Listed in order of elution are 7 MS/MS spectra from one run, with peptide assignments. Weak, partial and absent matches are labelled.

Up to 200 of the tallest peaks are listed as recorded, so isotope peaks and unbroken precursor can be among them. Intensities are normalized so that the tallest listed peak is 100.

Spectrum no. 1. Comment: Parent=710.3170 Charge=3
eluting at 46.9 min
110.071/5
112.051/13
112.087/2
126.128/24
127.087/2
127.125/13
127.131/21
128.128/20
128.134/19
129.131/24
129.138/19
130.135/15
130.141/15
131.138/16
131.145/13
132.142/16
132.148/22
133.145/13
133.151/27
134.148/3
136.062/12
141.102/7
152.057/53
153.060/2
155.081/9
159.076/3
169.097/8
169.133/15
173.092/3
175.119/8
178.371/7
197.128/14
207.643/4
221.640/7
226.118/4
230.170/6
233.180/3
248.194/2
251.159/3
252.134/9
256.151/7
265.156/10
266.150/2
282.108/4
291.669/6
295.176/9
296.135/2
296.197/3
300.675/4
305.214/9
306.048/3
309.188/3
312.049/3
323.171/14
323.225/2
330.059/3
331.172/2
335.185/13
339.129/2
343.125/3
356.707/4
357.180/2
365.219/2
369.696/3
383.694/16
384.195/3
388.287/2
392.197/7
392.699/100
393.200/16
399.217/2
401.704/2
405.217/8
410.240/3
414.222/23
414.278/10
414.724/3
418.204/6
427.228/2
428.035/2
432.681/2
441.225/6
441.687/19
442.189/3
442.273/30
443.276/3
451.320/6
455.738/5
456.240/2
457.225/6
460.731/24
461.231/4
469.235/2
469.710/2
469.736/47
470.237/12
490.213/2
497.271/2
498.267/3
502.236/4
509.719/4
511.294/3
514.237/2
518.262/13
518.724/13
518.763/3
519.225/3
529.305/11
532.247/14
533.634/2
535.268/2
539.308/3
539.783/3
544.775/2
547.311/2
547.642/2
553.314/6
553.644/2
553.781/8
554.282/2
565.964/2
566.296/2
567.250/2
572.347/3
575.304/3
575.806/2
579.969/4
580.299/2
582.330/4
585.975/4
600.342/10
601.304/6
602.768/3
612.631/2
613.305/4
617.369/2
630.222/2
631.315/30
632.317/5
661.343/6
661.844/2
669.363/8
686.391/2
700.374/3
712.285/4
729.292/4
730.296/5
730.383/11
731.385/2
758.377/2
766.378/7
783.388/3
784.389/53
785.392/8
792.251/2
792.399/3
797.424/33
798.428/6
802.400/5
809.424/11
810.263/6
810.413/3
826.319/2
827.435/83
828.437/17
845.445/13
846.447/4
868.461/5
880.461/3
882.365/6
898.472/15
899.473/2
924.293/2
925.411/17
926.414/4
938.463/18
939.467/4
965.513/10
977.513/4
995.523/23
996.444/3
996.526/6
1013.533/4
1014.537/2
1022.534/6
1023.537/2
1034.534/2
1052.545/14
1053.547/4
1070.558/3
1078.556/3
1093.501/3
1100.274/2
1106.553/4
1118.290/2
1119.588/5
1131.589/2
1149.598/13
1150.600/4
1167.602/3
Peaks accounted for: 392.699 = b5-H3PO4++, 827.435 = y8-H3PO4, 784.389 = b5-H3PO4, 469.736 = b7-H3PO4++, 631.315 = y6-H3PO4, 442.273 = b1, 133.151 = reporter ion, 129.131 = reporter ion, 126.128 = reporter ion, 995.523 = y10-H3PO4, 414.222 = y8-H3PO4++, 132.148 = reporter ion, 127.131 = reporter ion, 128.128 = reporter ion, 128.134 = reporter ion, 441.687 = b5++, 129.138 = reporter ion, 938.463 = b7-H3PO4, 828.437 = y8-H3PO4 13C, 925.411 = y8, 132.142 = reporter ion, 131.138 = reporter ion, 393.200 = b5-H3PO4++ 13C, 130.141 = reporter ion, 130.135 = reporter ion, 898.472 = y9-H3PO4, 169.133 = PV-CO internal, 1052.545 = y11-H3PO4, 532.247 = y5-H3PO4, 323.171 = PGPA internal, 197.128 = PV internal, 133.145 = reporter ion, 1149.598 = y12-H3PO4, 127.125 = reporter ion, 335.185 = b4-H3PO4++, 131.145 = reporter ion, 518.724 = b7++, 518.262 = b8-H3PO4++, 470.237 = b7-H3PO4++ 13C, 529.305 = b2, 730.383 = y7-H3PO4, 600.342 = b3, 265.156 = b2++, 414.278 = a1, 305.214 = tag ion, 252.134 = PGP internal, 155.081 = PG internal, 169.097 = PA internal, 785.392 = b5-H3PO4 13C, 175.119 = y1, 669.363 = b4-H3PO4, 553.781 = b9-H3PO4++, 141.102 = PA-CO internal, 221.640 = b1++, 256.151 = b2-H2O++, 441.225 = b6-H3PO4++, 996.526 = y10-H3PO4 13C, 882.365 = b5, 291.669 = b3-H2O++, 418.204 = y4-H3PO4, 110.071 = imm H, 632.317 = y6-H3PO4 13C, 509.719 = b7-H2O++, 300.675 = b3++, 1053.547 = y11-H3PO4 13C, 939.467 = b7-H3PO4 13C, 729.292 = y6, 1106.553 = b9-H3PO4, 1150.600 = y12-H3PO4 13C, 926.414 = y8 13C, 582.330 = b3-H2O, 226.118 = GPA internal, 518.763 = b8-H3PO4++ 13C, 443.276 = b1 13C, 572.347 = a3, 511.294 = b2-H2O, 602.768 = b9++, 414.724 = y8-H3PO4++ 13C, 296.197 = PVV internal, 498.267 = y10-H3PO4++, 442.189 = b5++ 13C, 1093.501 = y10, 134.148 = reporter ion, 410.240 = PVVN internal, 519.225 = b7++ 13C, 996.444 = y9, 159.076 = SA internal, 575.304 = y12-H3PO4++, 899.473 = y9-H3PO4 13C, 567.250 = b8++, 331.172 = y3-H2O, 630.222 = y5, 731.385 = y7-H3PO4 13C, 365.219 = PAPV internal, 127.087 = PG-CO internal, 554.282 = b9-H3PO4++ 13C, 112.087 = imm R-NH3, 432.681 = b5-H2O++, 266.150 = PAP internal, 490.213 = b6++, 575.806 = y12-H3PO4++ 13C
Potential peptides:
#1 [TMTpro]-HSAS[Phospho]DPGPAPVVNS[Phospho]SSR, 0.45
#2 [TMTpro]-HSAS[Phospho]DPGPAPVVNSS[Phospho]SR, 0.25
#3 [TMTpro]-HSAS[Phospho]DPGPAPVVNSSS[Phospho]R, 0.25
The site of the modification is ambiguous.
Protein: Transport and Golgi organization protein 1 homolog (Mia3, Q8BI84)
Residues: 1751-1767

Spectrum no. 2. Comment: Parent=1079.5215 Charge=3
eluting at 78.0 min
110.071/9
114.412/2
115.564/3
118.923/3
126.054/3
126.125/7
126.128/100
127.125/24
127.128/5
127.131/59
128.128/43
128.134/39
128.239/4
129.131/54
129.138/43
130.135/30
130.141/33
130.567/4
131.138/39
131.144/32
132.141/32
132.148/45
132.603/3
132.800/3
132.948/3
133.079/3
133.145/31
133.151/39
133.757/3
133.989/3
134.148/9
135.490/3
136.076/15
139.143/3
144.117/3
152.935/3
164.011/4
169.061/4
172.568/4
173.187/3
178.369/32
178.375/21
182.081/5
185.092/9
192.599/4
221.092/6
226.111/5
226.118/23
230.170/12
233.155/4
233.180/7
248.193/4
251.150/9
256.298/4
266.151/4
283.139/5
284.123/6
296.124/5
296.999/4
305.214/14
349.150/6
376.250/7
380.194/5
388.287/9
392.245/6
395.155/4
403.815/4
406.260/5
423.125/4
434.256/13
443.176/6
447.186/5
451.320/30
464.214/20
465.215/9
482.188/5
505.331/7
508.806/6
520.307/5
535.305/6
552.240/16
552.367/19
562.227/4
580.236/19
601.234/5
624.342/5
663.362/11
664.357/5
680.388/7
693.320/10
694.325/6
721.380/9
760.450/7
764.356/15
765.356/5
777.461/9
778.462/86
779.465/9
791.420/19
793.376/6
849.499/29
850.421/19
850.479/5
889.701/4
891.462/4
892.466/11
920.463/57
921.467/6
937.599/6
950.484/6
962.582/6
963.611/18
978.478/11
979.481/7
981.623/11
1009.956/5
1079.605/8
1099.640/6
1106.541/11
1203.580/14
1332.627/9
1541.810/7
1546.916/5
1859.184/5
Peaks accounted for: 126.128 = reporter ion, 778.462 = y4, 127.131 = reporter ion, 920.463 = b5, 129.131 = reporter ion, 132.148 = reporter ion, 128.128 = reporter ion, 129.138 = reporter ion, 133.151 = reporter ion, 128.134 = reporter ion, 131.138 = reporter ion, 130.141 = reporter ion, 132.141 = reporter ion, 131.144 = reporter ion, 133.145 = reporter ion, 130.135 = reporter ion, 451.320 = y1, 849.499 = y5, 127.125 = reporter ion, 552.367 = y2, 791.420 = b4, 580.236 = PSEEH internal, 1203.580 = b8, 305.214 = tag ion, 434.256 = b1, 663.362 = b3, 892.466 = a5, 693.320 = PSEEHL internal, 134.148 = reporter ion, 1332.627 = b9, 779.465 = y4 13C, 110.071 = imm H, 126.125 = reporter ion, 1541.810 = y11, 760.450 = y4-H2O, 443.176 = PSEE internal, 921.467 = b5 13C, 1099.640 = y7, 284.123 = EPG internal, 962.582 = y6, 694.325 = PSEEHL internal 13C, 535.305 = b2, 380.194 = EHL internal, 406.260 = a1, 127.128 = reporter ion
Potential peptides:
#1 [TMTpro]-ETQQEPGEES[Phospho]PVPSEEHLAPETK[TMTpro], 0.98
Intensity explained: 66%
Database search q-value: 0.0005
Protein: Transforming acidic coiled-coil-containing protein 2 (Tacc2, Q9JJG0)
Residues: 345-367
Stretches of unproven order: P6-E8, S10-V12, P13-E16, P20-E21

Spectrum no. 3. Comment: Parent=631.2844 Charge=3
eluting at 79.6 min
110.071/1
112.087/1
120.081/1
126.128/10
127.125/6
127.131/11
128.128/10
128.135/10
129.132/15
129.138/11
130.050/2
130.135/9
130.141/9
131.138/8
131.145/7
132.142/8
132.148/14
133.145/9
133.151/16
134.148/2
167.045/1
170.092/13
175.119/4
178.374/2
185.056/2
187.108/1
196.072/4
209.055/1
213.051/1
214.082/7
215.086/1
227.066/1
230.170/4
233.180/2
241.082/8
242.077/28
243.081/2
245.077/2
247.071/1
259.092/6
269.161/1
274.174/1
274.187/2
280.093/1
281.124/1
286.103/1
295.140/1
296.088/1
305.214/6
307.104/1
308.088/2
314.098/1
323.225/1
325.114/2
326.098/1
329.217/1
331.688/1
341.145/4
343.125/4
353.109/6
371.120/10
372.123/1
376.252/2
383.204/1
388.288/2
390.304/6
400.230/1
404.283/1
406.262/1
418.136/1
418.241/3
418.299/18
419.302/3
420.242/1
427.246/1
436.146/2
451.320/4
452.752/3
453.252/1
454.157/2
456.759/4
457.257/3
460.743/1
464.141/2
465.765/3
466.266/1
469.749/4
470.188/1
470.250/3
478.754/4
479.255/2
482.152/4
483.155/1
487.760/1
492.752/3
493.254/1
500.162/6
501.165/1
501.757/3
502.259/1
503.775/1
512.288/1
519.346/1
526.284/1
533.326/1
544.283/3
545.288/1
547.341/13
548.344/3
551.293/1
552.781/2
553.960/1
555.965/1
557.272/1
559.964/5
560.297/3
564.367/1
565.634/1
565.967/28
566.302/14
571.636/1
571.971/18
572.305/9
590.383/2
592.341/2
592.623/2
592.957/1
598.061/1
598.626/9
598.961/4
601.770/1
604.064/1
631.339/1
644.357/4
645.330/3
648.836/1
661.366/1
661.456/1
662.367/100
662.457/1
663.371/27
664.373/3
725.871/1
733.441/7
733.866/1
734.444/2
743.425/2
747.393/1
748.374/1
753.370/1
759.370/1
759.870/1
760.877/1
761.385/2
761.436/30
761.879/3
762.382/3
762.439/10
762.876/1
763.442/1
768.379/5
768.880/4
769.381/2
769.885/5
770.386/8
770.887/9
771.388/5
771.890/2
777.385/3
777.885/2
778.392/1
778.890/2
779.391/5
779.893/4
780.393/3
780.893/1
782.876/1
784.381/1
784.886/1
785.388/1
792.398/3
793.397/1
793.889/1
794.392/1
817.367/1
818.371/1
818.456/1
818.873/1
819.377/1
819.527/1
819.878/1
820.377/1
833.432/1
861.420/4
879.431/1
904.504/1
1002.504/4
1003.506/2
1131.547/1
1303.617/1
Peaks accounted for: 133.151 = reporter ion, 129.132 = reporter ion, 132.148 = reporter ion, 127.131 = reporter ion, 129.138 = reporter ion, 128.128 = reporter ion, 128.135 = reporter ion, 126.128 = reporter ion, 130.135 = reporter ion, 130.141 = reporter ion, 133.145 = reporter ion, 598.626 = parent-H3PO4+++, 131.138 = reporter ion, 132.142 = reporter ion, 131.145 = reporter ion, 127.125 = reporter ion, 305.214 = tag ion, 598.961 = parent-H3PO4+++ 13C, 861.420 = y9-H3PO4, 175.119 = y1, 792.398 = y8, 544.283 = y6, 418.241 = b5-H3PO4++, 645.330 = y7, 552.781 = y11-H3PO4++, 134.148 = reporter ion, 376.252 = b1, 592.341 = b3-H3PO4, 400.230 = y4, 120.081 = imm F, 793.397 = y8 13C, 112.087 = imm R-NH3, 545.288 = y6 13C, 383.204 = y4-NH3, 601.770 = y11++
Potential peptides:
#1 [TMTpro]-AFS[Phospho]SRS[Phospho]FTSGPGAR, 0.80
#2 [TMTpro]-AFS[Phospho]S[Phospho]RSFTSGPGAR, 0.05
The site of the modification is ambiguous.
Protein: Keratin, type II cytoskeletal 8 (Krt8, P11679)
Residues: 19-32

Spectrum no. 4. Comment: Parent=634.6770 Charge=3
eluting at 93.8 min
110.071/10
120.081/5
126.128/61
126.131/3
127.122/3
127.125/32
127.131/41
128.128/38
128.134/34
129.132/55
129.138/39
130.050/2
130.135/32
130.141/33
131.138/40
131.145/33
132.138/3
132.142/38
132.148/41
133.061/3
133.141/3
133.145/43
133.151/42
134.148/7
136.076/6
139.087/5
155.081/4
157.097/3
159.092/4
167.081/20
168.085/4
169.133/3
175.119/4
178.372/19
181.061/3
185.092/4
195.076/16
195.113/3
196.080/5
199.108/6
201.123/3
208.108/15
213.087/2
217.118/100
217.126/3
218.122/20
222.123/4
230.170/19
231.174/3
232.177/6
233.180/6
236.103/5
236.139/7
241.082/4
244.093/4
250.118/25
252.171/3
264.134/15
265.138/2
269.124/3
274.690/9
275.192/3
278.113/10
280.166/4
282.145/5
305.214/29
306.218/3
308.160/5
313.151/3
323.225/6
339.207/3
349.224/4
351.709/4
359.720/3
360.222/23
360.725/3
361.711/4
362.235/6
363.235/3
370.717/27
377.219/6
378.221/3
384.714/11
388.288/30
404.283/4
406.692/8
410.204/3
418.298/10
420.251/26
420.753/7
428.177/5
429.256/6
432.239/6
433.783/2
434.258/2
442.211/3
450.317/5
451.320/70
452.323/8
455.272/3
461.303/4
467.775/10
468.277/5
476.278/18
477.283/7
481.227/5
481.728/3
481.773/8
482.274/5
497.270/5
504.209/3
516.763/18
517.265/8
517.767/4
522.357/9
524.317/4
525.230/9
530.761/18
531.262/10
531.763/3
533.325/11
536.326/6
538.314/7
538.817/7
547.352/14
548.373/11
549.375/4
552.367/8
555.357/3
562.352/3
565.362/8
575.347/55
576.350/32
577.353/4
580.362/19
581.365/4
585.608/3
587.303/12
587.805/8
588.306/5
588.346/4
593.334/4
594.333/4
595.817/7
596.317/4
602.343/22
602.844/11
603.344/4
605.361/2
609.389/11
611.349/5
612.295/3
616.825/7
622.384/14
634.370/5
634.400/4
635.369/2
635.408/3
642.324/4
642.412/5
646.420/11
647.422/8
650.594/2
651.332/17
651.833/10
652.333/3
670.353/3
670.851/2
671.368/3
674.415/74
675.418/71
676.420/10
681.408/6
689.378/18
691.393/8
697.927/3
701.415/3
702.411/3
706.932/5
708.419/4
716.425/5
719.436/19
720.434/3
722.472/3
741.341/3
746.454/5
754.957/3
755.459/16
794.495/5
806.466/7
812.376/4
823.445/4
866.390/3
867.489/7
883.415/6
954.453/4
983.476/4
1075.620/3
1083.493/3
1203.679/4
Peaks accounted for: 451.320 = y1, 126.128 = reporter ion, 129.132 = reporter ion, 133.145 = reporter ion, 133.151 = reporter ion, 127.131 = reporter ion, 132.148 = reporter ion, 131.138 = reporter ion, 129.138 = reporter ion, 132.142 = reporter ion, 128.128 = reporter ion, 128.134 = reporter ion, 130.141 = reporter ion, 131.145 = reporter ion, 130.135 = reporter ion, 127.125 = reporter ion, 305.214 = tag ion, 360.222 = y4++, 602.343 = b3-H2O, 719.436 = y4, 689.378 = b4-H3PO4, 547.352 = y2-H2O, 622.384 = y3, 533.325 = b2, 418.298 = b1, 565.362 = y2, 452.323 = y1 13C, 806.466 = y5, 134.148 = reporter ion, 983.476 = b6, 351.709 = y4-NH3++, 603.344 = b3-H2O 13C, 702.411 = y4-NH3, 360.725 = y4++ 13C, 126.131 = reporter ion, 133.141 = reporter ion, 720.434 = y4 13C, 866.390 = b5-H2O, 306.218 = tag ion 13C, 132.138 = reporter ion, 127.122 = reporter ion, 605.361 = y3-NH3
Potential peptides:
#1 [TMTpro]-LDSS[Phospho]PVLSPGNK[TMTpro], 0.55
#2 [TMTpro]-LDS[Phospho]SPVLSPGNK[TMTpro], 0.40
The site of the modification is ambiguous.
Protein: Misshapen-like kinase 1 (Mink1, Q9JM52)
Residues: 743-754

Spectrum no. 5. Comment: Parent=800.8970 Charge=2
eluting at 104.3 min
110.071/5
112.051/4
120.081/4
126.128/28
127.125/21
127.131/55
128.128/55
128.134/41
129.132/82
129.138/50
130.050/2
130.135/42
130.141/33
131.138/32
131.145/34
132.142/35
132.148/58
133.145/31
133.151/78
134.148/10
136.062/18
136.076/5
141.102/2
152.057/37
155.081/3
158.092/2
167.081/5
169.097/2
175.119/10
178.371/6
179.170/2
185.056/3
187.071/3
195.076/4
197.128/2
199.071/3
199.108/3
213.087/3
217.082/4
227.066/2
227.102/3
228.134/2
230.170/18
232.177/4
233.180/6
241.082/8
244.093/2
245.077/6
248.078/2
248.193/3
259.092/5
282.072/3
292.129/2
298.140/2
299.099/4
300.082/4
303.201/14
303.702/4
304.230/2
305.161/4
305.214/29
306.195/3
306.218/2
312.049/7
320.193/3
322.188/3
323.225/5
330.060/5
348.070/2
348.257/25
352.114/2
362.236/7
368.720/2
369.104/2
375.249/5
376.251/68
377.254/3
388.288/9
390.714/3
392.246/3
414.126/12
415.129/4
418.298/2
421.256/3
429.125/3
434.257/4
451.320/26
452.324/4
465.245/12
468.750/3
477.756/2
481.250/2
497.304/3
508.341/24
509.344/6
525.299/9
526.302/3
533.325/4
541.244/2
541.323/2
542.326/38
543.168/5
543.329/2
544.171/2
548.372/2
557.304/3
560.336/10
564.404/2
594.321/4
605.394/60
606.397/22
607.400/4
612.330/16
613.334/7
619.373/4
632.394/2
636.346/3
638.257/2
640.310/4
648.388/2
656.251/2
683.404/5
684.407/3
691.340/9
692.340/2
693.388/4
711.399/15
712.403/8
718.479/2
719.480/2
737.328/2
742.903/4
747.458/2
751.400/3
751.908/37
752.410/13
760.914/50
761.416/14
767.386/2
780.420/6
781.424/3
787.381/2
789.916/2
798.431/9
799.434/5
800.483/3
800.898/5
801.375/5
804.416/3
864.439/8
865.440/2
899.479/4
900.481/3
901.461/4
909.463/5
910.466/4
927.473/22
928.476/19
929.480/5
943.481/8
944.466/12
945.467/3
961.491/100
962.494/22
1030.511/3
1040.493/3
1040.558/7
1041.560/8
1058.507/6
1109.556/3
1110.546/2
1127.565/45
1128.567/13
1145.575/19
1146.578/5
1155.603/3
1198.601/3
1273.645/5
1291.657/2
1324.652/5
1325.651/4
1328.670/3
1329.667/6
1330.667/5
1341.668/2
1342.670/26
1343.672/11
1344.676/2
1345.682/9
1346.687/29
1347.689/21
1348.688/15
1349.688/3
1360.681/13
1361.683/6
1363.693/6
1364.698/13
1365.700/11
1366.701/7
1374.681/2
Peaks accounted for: 961.491 = y8, 129.132 = reporter ion, 133.151 = reporter ion, 376.251 = b1, 132.148 = reporter ion, 127.131 = reporter ion, 128.128 = reporter ion, 129.138 = reporter ion, 1127.565 = y10-H3PO4, 130.135 = reporter ion, 128.134 = reporter ion, 542.326 = b3-H3PO4, 751.908 = parent-H3PO4++, 132.142 = reporter ion, 131.145 = reporter ion, 130.141 = reporter ion, 131.138 = reporter ion, 133.145 = reporter ion, 305.214 = tag ion, 126.128 = reporter ion, 348.257 = a1, 962.494 = y8 13C, 127.125 = reporter ion, 1128.567 = y10-H3PO4 13C, 752.410 = parent-H3PO4++ 13C, 944.466 = y8-NH3, 175.119 = y1, 134.148 = reporter ion, 864.439 = y7, 943.481 = y8-H2O, 800.898 = parent++, 120.081 = imm F, 640.310 = PPMSQV internal, 305.161 = y2-NH3, 636.346 = y5, 1030.511 = y9-H3PO4, 945.467 = y8-NH3 13C, 377.254 = b1 13C, 322.188 = y2, 421.256 = y3, 767.386 = y6, 541.244 = PPMSQ internal, 481.250 = y8++, 543.329 = b3-H3PO4 13C, 865.440 = y7 13C, 158.092 = y1-NH3, 306.218 = tag ion 13C
Potential peptides:
#1 [TMTpro]-APS[Phospho]PPMSQVFR, 0.99
Intensity explained: 53%
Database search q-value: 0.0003
Protein: Eukaryotic translation initiation factor 4E transporter (Eif4enif1, Q9EST3)
Residues: 561-571
Stretches of unproven order: P2-S3, S7-Q8

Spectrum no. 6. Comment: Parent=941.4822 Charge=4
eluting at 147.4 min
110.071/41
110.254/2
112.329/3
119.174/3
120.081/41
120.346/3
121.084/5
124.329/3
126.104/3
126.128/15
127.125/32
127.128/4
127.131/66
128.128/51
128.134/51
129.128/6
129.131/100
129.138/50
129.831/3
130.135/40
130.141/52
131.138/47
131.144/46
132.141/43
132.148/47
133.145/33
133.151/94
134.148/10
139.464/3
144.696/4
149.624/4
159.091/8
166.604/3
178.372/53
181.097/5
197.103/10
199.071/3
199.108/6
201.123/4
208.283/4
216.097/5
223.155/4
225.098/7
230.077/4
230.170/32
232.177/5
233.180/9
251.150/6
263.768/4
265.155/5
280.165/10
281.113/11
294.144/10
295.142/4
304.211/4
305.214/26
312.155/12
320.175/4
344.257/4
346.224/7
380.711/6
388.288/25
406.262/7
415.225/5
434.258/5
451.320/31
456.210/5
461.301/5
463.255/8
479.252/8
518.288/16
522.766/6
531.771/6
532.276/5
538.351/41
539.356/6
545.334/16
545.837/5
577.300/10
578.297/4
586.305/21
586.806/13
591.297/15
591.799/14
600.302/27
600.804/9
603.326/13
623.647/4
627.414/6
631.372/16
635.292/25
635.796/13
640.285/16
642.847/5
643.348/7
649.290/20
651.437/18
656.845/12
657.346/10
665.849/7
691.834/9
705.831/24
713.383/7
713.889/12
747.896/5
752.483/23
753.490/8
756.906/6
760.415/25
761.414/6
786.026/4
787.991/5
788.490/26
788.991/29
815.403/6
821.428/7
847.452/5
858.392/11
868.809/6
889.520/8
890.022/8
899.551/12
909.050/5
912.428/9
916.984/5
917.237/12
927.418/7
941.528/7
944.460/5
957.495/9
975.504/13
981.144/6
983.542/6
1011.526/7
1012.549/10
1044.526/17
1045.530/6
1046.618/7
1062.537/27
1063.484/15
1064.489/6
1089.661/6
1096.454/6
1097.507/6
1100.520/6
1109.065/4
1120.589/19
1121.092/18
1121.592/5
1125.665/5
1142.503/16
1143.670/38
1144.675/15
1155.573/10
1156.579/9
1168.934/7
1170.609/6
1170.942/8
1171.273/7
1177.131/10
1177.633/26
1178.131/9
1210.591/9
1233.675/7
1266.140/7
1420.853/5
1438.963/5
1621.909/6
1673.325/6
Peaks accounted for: 129.131 = reporter ion, 133.151 = reporter ion, 127.131 = reporter ion, 130.141 = reporter ion, 128.134 = reporter ion, 128.128 = reporter ion, 129.138 = reporter ion, 131.138 = reporter ion, 132.148 = reporter ion, 131.144 = reporter ion, 132.141 = reporter ion, 110.071 = imm H, 120.081 = imm F, 538.351 = y2, 130.135 = reporter ion, 1143.670 = y7, 133.145 = reporter ion, 127.125 = reporter ion, 451.320 = y1, 788.991 = y8++ 13C, 600.302 = b9-H3PO4++, 1062.537 = b8-H3PO4, 1177.633 = y15++ 13C, 788.490 = y8++, 305.214 = tag ion, 760.415 = b5-H3PO4, 705.831 = b10++, 752.483 = y4, 649.290 = b9++, 1120.589 = y14++, 1121.092 = y14++ 13C, 651.437 = y3, 631.372 = b4-H3PO4, 518.288 = b3-H3PO4, 1142.503 = b8-H2O, 640.285 = b9-H2O++, 1144.675 = y7 13C, 126.128 = reporter ion, 975.504 = b7-H3PO4, 713.889 = b11-H3PO4++ 13C, 899.551 = y5, 656.845 = b10-H3PO4++, 917.237 = parent-H3PO4++++ 13C, 858.392 = b5, 1177.131 = y15++, 134.148 = reporter ion, 1012.549 = y12++, 197.103 = SH-CO internal, 657.346 = b10-H3PO4++ 13C, 600.804 = b9-H3PO4++ 13C, 1178.131 = y15++ 13C2, 753.490 = y4 13C, 889.520 = y10++, 890.022 = y10++ 13C, 1233.675 = y16++, 1046.618 = y6, 713.383 = b11-H3PO4++, 225.098 = SH internal, 821.428 = b13-H3PO4++, 927.418 = b6-H2O, 129.128 = reporter ion, 251.150 = HL internal, 539.356 = y2 13C, 756.906 = b12-H3PO4++, 761.414 = b5-H3PO4 13C, 216.097 = SQ internal, 916.984 = parent-H3PO4++++, 1121.592 = y14++ 13C2, 121.084 = imm F 13C, 847.452 = b6-H3PO4, 1125.665 = y7-H2O, 944.460 = b15-H3PO4++, 223.155 = HL-CO internal, 127.128 = reporter ion, 201.123 = SL internal, 295.142 = FF internal
Potential peptides:
#1 [TMTpro]-S[Phospho]GSLESQSHLLSEMDSDK[TMTpro]PFFTLSK[TMTpro], 0.50
#2 [TMTpro]-SGS[Phospho]LESQSHLLSEMDSDK[TMTpro]PFFTLSK[TMTpro], 0.45
The site of the modification is ambiguous.
Protein: FERM domain-containing protein 4B (Frmd4b, Q920B0)
Residues: 693-717

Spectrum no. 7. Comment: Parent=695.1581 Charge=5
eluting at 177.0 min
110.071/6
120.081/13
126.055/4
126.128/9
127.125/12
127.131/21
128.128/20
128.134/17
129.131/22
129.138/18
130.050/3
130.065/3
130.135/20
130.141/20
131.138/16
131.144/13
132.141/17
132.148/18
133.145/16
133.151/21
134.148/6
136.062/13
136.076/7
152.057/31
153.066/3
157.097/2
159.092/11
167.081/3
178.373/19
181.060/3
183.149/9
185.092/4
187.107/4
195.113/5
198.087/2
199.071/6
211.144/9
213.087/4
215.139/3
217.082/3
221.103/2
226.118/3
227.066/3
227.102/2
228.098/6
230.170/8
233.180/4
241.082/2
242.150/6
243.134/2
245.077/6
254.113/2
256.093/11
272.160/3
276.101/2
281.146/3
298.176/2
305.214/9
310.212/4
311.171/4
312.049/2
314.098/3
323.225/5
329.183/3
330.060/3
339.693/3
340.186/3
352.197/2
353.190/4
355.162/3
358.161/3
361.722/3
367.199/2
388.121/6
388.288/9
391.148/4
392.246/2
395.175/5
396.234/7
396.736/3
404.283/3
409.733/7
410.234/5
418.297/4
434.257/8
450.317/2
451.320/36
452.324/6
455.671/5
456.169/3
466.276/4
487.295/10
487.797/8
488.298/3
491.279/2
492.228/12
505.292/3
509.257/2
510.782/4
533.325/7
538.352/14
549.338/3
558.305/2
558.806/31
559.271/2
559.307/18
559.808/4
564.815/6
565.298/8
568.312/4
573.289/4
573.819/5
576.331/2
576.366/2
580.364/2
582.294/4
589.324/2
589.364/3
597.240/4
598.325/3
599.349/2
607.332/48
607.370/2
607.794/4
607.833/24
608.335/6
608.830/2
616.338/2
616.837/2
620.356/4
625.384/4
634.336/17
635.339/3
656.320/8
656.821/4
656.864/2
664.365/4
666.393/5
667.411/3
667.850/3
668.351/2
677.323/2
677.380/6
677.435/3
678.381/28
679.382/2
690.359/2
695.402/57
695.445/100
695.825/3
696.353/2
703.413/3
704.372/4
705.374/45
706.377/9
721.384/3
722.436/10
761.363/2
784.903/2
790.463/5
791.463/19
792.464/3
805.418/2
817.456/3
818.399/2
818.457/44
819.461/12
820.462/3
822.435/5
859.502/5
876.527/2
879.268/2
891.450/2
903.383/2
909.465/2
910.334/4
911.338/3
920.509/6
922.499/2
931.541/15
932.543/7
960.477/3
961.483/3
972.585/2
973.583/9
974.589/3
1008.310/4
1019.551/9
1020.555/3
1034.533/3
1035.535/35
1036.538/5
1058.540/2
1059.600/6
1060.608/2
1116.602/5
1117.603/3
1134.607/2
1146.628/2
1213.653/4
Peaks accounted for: 607.332 = y9-H3PO4++, 705.374 = b4, 818.457 = b5, 451.320 = y1, 558.806 = y8-H3PO4++, 607.833 = y9-H3PO4++ 13C, 129.131 = reporter ion, 133.151 = reporter ion, 127.131 = reporter ion, 128.128 = reporter ion, 130.135 = reporter ion, 130.141 = reporter ion, 791.463 = y5-H3PO4, 559.307 = y8-H3PO4++ 13C, 132.148 = reporter ion, 129.138 = reporter ion, 128.134 = reporter ion, 634.336 = b3, 132.141 = reporter ion, 131.138 = reporter ion, 133.145 = reporter ion, 931.541 = b6, 538.352 = y2, 131.144 = reporter ion, 127.125 = reporter ion, 819.461 = b5 13C, 722.436 = y4, 706.377 = b4 13C, 126.128 = reporter ion, 305.214 = tag ion, 1019.551 = y7-H3PO4, 434.257 = b1, 656.320 = y9++, 396.234 = y5-H3PO4++, 932.543 = b6 13C, 608.335 = y9-H3PO4++ 13C2, 134.148 = reporter ion, 677.380 = a4, 452.324 = y1 13C, 1059.600 = b7, 1116.602 = y8-H3PO4, 790.463 = a5, 311.171 = LQS-H2O internal, 607.794 = y8++, 656.821 = y9++ 13C, 559.808 = y8-H3PO4++ 13C2, 1213.653 = y9-H3PO4, 310.212 = PIV internal, 625.384 = y3, 272.160 = GLT internal, 1020.555 = y7-H3PO4 13C, 820.462 = b5 13C2, 792.464 = y5-H3PO4 13C, 361.722 = y4++, 635.339 = b3 13C, 396.736 = y5-H3PO4++ 13C, 1117.603 = y8-H3PO4 13C, 329.183 = LQS internal, 505.292 = b2, 559.271 = y7++, 922.499 = y6-H3PO4, 656.864 = y10-H3PO4++, 298.176 = SPI internal, 607.370 = y3-H2O, 1146.628 = b8, 1060.608 = b7 13C, 276.101 = SMG internal
Potential peptides:
#1 [TMTpro]-EAEALLQSMGLTTDSPIVPPPMS[Phospho]PSSK[TMTpro], 0.99
Intensity explained: 50%
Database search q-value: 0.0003
Protein: Cytoplasmic dynein 1 intermediate chain 2 (Dync1i2, O88487)
Residues: 59-85
Stretches of unproven order: M9-V18, P21-S23

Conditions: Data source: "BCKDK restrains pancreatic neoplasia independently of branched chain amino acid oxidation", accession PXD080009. Species: Mus musculus. Mouse pancreas tissue from a KRAS G12D PanIN model was analysed to study the role of BCKDK and BCKDH complex loss in pancreatic neoplasia. Phosphopeptides were enriched and quantified with TMT 16-plex labelling. Conditions of this sample: material: pancreas tissue; extract: phosphopeptide enrichment (Fe-NTA). Proteins were proteolysed with trypsin. Instrument = Orbitrap Fusion Lumos; fragmentation = HCD.